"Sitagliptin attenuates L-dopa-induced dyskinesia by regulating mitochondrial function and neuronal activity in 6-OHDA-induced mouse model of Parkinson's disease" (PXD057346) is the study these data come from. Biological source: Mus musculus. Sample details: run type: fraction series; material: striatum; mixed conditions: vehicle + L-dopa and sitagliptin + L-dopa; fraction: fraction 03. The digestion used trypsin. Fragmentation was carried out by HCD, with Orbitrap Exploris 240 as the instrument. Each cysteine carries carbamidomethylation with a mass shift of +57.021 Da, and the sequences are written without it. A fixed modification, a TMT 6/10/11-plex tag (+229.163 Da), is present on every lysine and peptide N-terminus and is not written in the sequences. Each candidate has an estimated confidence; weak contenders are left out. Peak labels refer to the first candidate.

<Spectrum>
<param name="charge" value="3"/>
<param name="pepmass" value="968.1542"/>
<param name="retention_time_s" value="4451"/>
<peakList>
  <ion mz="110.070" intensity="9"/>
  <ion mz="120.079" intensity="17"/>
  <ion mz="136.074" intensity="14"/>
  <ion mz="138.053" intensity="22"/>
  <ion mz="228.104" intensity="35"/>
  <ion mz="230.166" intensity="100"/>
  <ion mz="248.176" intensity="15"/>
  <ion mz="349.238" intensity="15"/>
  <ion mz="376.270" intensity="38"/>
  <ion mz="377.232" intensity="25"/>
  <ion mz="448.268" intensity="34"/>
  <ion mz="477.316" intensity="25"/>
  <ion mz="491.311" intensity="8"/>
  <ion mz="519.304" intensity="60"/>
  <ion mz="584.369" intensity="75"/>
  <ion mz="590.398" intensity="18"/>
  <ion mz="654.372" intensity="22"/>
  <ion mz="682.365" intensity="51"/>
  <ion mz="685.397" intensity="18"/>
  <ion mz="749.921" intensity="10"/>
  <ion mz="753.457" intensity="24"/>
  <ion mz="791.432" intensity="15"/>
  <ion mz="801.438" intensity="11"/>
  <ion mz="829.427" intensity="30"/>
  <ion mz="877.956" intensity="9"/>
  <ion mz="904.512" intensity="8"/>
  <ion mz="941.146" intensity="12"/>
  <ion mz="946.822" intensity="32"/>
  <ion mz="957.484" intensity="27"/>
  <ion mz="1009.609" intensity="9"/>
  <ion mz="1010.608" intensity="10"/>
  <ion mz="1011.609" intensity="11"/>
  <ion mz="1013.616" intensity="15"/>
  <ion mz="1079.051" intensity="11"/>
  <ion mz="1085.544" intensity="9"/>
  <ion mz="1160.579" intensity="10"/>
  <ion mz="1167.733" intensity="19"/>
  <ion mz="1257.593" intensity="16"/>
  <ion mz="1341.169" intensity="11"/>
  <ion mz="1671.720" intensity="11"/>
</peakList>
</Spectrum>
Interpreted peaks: y1 = 376.270, y2 = 477.316, y3 = 590.398, y4 = 753.457, y6 = 1167.733, y6(2+) = 584.369, y8(2+) = 685.397, y9(2+) = 749.921, b1 = 377.232, b2 = 448.268, b3 = 519.304, b4 = 682.365, b5 = 829.427, b6 = 957.484, b7 = 1085.544, b9 = 1257.593, b13-CH4SO = 1671.720, a1 = 349.238, a3 = 491.311, a4 = 654.372, a5 = 801.438, parent-CH4SO(3+) = 946.822, F immonium = 120.079, Y immonium = 136.074, whole tag = 230.166
Candidates, best first:
* FAAYFQQGDM(+15.99)ESN(+0.98)GKYITK (confident, 99%)
Precursor mass error: -14.4 ppm
Share of listed intensity explained: 78%
Cleavages seen: 15 of 18
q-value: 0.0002
Protein: Glucose-6-phosphate isomerase (Gpi, P06745)
Taxon: Mus musculus
Order not shown by the fragments: G8-D9, S12-N13, G14-K15